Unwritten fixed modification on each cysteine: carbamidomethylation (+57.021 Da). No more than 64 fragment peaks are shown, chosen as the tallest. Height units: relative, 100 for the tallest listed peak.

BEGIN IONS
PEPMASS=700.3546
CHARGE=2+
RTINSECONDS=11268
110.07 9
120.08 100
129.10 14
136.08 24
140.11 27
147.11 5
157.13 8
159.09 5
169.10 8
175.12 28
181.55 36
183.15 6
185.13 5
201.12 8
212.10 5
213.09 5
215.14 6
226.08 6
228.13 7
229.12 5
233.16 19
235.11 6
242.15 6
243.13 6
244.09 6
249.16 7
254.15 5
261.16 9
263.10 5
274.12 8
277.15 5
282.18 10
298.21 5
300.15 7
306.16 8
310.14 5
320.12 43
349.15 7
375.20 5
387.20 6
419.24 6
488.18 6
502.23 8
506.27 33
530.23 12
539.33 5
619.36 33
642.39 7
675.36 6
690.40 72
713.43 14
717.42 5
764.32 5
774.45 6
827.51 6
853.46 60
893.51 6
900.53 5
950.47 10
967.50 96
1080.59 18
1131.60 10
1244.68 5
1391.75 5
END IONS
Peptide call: GDFLNYALSLMR
Chance of being right: 0.99
Modifications: none
Molecular formula: C63H98N16O18S
Calculated mass: 1398.6966 Da
Backbone bonds with an ion: 9 of 11
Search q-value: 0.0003
Protein match: E3 ubiquitin-protein ligase UBR5 (UBR5, O95071)
Species: Homo sapiens
Observed mass: 1398.695 Da
Residues whose order the peaks leave open: G1-F3
Annotated peaks:
120.08 imm F
136.08 imm Y
157.13 AL-CO internal
175.12 y1
185.13 AL internal
201.12 LS internal
228.13 LN internal
233.16 FL-CO internal
235.11 YA internal
261.16 FL internal
263.10 DF internal
306.16 y2
320.12 b3
349.15 NYA internal
375.20 FLN internal
419.24 y3
506.27 y4
530.23 b5-NH3
619.36 y5
690.40 y6
764.32 b7-NH3
853.46 y7
950.47 y8-NH3
967.50 y8
1080.59 y9
Likely also present: ENAPAIIFIDEIDAIATKR, 3+, precursor 700.72. Ions: b2 244.09, y7 774.45, y10 1131.60, y11 1244.68, y12 1391.75

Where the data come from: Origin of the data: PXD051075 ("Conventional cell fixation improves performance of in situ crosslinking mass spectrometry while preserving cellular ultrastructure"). Organisms in this study: Escherichia coli and Homo sapiens. Conditions of this sample: strain: A549; material: cells; treatment: 4% formaldehyde fixation; dose: 1 mM labeling reagent; time: 30 min labeling; medium: Ham's F-12K with 10% FBS. Protein digestion was performed with trypsin. Instrument: Orbitrap Eclipse, HCD.